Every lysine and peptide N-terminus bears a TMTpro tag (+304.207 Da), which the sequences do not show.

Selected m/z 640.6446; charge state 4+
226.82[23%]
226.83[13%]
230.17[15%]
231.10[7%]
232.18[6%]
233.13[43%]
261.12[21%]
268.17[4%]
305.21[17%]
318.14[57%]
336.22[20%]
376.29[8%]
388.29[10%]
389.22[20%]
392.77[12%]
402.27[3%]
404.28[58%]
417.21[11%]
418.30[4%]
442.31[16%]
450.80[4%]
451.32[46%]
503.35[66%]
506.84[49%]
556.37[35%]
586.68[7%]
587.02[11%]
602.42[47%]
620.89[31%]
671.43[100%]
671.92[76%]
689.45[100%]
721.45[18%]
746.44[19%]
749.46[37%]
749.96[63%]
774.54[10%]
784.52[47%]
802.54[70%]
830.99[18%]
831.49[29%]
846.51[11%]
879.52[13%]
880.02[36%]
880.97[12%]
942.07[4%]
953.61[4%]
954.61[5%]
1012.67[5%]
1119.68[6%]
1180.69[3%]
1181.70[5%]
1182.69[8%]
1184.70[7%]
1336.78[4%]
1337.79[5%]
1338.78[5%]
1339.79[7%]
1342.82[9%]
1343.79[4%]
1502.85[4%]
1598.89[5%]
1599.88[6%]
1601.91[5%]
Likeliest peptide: VVVSLPYGVTEVEKK
Confidence in the match: firm
Also possible: none
PTMs: only the fixed ones
Bonds covered: 13 of 14
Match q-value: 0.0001
Protein match: Cell shape-determining protein MreB (mreB, Q6MMA0)
Residues: 111-125
Neutral mass: 2558.549 Da
Residues the ladder does not order: V9-T10
Fragment matches: {"y1+": 451.32, "y2++": 442.31, "y3+": 1012.67, "y3++": 506.84, "y4++": 556.37, "y5++": 620.89, "y8++": 749.46, "y9++": 830.99, "y10++": 879.52, "y10+++": 586.68, "b1+": 404.28, "b2+": 503.35, "b3+": 602.42, "b4+": 689.45, "b5+": 802.54, "b8+": 1119.68, "b5-H2O+": 784.52, "a1+": 376.29, "a5+": 774.54, "internal TE": 231.10, "internal PY-CO": 233.13, "internal PY": 261.12, "internal PYG": 318.14, "internal PYGV": 417.21, "whole tag": 305.21, "y10+++ isotope": 587.02, "y8++ isotope": 749.96, "y9++ isotope": 831.49}

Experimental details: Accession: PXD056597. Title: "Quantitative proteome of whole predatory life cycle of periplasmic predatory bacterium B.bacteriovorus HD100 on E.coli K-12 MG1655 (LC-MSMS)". This one is from Bdellovibrio bacteriovorus HD100. Sample conditions: strain: HD100 and K-12 MG1655; material: cell pellet; genotype: wild type; medium: Ca/HEPES buffer. Proteins were proteolysed with trypsin. Which instrument? Orbitrap Fusion Lumos.